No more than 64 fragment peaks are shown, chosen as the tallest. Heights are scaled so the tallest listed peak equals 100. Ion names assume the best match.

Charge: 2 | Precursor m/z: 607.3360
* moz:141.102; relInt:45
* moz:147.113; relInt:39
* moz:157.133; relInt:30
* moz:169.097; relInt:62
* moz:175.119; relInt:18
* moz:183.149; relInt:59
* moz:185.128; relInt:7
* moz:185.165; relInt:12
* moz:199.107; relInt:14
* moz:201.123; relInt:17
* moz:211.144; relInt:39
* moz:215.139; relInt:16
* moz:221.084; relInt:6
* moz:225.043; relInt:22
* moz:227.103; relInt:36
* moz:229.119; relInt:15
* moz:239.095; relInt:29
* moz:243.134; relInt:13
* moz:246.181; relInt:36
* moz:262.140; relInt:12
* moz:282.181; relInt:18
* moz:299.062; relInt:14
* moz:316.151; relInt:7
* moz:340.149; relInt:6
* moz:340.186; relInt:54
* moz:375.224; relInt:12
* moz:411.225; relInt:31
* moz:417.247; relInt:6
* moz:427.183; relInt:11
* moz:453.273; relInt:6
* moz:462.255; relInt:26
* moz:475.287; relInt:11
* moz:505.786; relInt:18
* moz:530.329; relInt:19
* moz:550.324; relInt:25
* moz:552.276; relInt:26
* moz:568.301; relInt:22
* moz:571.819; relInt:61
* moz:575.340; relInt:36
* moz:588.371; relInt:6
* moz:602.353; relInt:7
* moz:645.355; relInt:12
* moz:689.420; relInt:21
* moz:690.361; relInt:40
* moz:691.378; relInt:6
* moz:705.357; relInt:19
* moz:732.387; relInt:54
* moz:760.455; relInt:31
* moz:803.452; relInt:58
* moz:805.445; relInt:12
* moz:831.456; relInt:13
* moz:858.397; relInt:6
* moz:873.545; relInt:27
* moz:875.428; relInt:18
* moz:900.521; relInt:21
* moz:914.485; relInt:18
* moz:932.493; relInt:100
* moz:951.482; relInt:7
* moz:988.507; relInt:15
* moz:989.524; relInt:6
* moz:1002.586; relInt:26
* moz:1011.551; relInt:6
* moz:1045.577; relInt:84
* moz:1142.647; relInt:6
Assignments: 141.102: a2 | 147.113: y1 | 169.097: b2 | 183.149: int. PL-CO | 201.123: int. LS | 211.144: int. PL | 215.139: int. LE-CO | 229.119: int. LD | 243.134: int. LE | 246.181: y2 | 282.181: b3 | 316.151: int. DLS | 340.186: int. PLE | 375.224: y3 | 411.225: b4 | 453.273: int. PLEL | 462.255: y4 | 568.301: int. PLELD | 571.819: y10++ | 575.340: y5 | 690.361: y6 | 803.452: y7 | 914.485: y8-H2O | 932.493: y8 | 1045.577: y9
Call: APLELDLSEVK
Est. probability: 99%
Calculated mass: 1212.6602 Da; Observed mass: 1212.657 Da; Stretches of unproven order: none
Probably mixed in: ALEHTPPELVSDIIER/3 at m/z 606.99, with 175.119: y1 | 185.128: b2 | 417.247: y3 | 530.329: y4 | 552.276: b5 | 645.355: y5 | 732.387: y6 | 831.456: y7 | 875.428: b8 | 988.507: b9

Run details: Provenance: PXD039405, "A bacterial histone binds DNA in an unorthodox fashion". Experimental condition: organism: Bdellovibrio bacteriovorus; material: cells; extract: whole cell extract; method: Q Exactive, HCD, 120 min gradient. Proteins were cut into peptides with trypsin. Frag. method: HCD.